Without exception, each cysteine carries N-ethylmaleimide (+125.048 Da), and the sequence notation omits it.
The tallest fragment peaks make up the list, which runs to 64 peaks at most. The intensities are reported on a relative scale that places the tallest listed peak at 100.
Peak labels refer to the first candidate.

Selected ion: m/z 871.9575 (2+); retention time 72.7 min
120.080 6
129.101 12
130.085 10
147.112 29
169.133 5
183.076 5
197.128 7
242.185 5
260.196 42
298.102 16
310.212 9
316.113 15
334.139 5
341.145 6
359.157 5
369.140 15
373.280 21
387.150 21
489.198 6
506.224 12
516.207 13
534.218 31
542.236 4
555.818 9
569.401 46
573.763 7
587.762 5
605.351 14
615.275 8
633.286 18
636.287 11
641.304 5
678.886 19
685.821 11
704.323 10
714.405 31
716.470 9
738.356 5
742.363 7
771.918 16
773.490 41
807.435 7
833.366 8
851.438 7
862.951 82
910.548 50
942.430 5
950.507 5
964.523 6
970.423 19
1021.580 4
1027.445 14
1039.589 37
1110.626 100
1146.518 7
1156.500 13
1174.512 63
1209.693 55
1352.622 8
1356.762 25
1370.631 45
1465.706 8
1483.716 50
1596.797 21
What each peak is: 120.080 (imm. F) | 129.101 (y1-H2O) | 130.085 (y1-NH3) | 147.112 (y1) | 169.133 (int(PV-CO)) | 183.076 (b2-H2O) | 197.128 (int(PV)) | 242.185 (y2-H2O) | 260.196 (y2) | 298.102 (b3-H2O) | 310.212 (int(PVI)) | 316.113 (b3) | 334.139 (int(DAF)) | 359.157 (a4) | 369.140 (b4-H2O) | 373.280 (y3) | 387.150 (b4) | 506.224 (a5) | 516.207 (b5-H2O) | 534.218 (b5) | 555.818 (y10++) | 569.401 (y5) | 587.762 (b11++) | 605.351 (y11++) | 615.275 (b6-H2O) | 633.286 (b6) | 636.287 (b12++) | 678.886 (y12++) | 685.821 (b13++) | 704.323 (b7) | 714.405 (y13++) | 716.470 (y6) | 742.363 (b14++) | 771.918 (y14++) | 773.490 (y7) | 807.435 (y15++) | 833.366 (b8) | 862.951 (prec-H2O++) | 910.548 (y8) | 942.430 (a9) | 970.423 (b9) | 1021.580 (y9-H2O) | 1027.445 (b10) | 1039.589 (y9) | 1110.626 (y10) | 1146.518 (a11) | 1156.500 (b11-H2O) | 1174.512 (b11) | 1209.693 (y11) | 1352.622 (b13-H2O) | 1356.762 (y12) | 1370.631 (b13) | 1465.706 (b14-H2O) | 1483.716 (b14) | 1596.797 (b15)
Peptide matches:
  EADAFVAEHGFPVIIK (high, 99%)
Modifications: none; Formula: C82H123N19O23; Mass error: -2.0 ppm; Share of listed intensity explained: 96%; Cleavages seen: 15 of 15; Neutral mass: 1741.900 Da

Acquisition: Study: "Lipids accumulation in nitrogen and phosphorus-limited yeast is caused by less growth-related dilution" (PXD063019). Species listed for the study: Yarrowia lipolytica and Rhodotorula toruloides. Recorded for this sample: strain: IFO0880; material: cells; method: label-free data-dependent acquisition, Orbitrap Fusion Lumos. Digested with trypsin. Fragmentation method: HCD.